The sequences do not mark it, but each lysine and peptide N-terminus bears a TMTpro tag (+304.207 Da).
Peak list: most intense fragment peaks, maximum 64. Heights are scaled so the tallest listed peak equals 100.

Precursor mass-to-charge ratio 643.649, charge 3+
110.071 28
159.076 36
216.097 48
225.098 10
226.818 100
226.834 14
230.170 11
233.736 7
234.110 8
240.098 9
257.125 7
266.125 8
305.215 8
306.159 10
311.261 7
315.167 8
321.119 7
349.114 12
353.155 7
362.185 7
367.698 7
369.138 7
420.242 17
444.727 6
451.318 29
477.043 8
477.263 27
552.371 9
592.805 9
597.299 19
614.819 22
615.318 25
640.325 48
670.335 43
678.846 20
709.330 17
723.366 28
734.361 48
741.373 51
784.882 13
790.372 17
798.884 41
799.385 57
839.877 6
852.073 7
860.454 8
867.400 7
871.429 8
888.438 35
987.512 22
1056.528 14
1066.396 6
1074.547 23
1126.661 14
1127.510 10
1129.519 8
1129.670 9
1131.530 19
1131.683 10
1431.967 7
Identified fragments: {"234.110": "y3", "420.242": "b1", "477.263": "b2", "640.325": "b3", "741.373": "b4", "888.438": "b5", "987.512": "b6", "1074.547": "b7", "670.335": "b9++", "734.361": "b10++", "798.884": "b11++", "159.076": "y2-H2O", "216.097": "y3-H2O", "315.167": "y4-H2O", "723.366": "b4-H2O", "1056.528": "b7-H2O", "597.299": "b8-H2O++", "790.372": "b11-NH3++", "225.098": "SH internal", "257.125": "QQ internal", "266.125": "HQ internal", "353.155": "SHQ internal", "110.071": "H immonium", "305.215": "tag ion", "799.385": "b11++ 13C"}
Rank 1: DGYTFVSHQQEVGTG [99%]
Molecular formula: C78[13C]7H126N20[15N]2O29; Calculated monoisotopic mass: 1927.9237 Da; Cleavages seen: 11 of 14; Measured neutral mass: 1927.925 Da; Residues the ladder does not order: H8-Q9, G13-G15

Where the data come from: Cleaved with trypsin. Spectrometer: Orbitrap Fusion Lumos.